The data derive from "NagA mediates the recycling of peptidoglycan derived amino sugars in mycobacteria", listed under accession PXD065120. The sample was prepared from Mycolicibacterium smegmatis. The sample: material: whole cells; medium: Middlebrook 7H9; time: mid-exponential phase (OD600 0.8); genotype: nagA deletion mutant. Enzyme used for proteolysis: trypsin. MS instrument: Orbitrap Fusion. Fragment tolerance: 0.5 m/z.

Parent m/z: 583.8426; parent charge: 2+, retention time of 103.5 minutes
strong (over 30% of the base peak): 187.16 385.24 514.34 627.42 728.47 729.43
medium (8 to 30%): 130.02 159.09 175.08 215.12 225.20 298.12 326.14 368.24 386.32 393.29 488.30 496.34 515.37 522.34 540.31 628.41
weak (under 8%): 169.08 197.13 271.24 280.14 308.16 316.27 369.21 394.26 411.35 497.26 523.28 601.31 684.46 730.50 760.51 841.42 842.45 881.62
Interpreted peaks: 175.08 y_1+ +R, 385.24 y_3+ +PI, 514.34 y_4+ +E, 627.42 y_5+ +I, 728.47 y_6+ +T, 841.42 y_7+ +I, 225.20 b_2+ +[Gln->pyro-Glu]-QL, 326.14 b_3+ +T, 540.31 b_5+ +IT, 271.24 y_2-NH3+, 368.24 y_3-NH3+, 496.34 y_4-H2O+, 308.16 b_3-H2O+, 522.34 b_5-H2O+, 197.13 a_2+, 298.12 a_3+, 411.35 a_4+, 369.21 y_3-NH3+ 13C, 386.32 y_3+ 13C, 515.37 y_4+ 13C, 628.41 y_5+ 13C, 729.43 y_6+ 13C, 842.45 y_7+ 13C
Proposed peptide: [Gln->pyro-Glu]-QLTITIEPIR (high)
Molecular formula: C53H91N13O16; Calculated monoisotopic mass: 1165.6707 Da; Error: -0.0 ppm; Share of listed intensity explained: 73%; Bonds covered: 7 of 9; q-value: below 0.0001; Protein match: succinate dehydrogenase (sdhB, I7G4J1); Order taken from the database: Q1-L2, P8-I9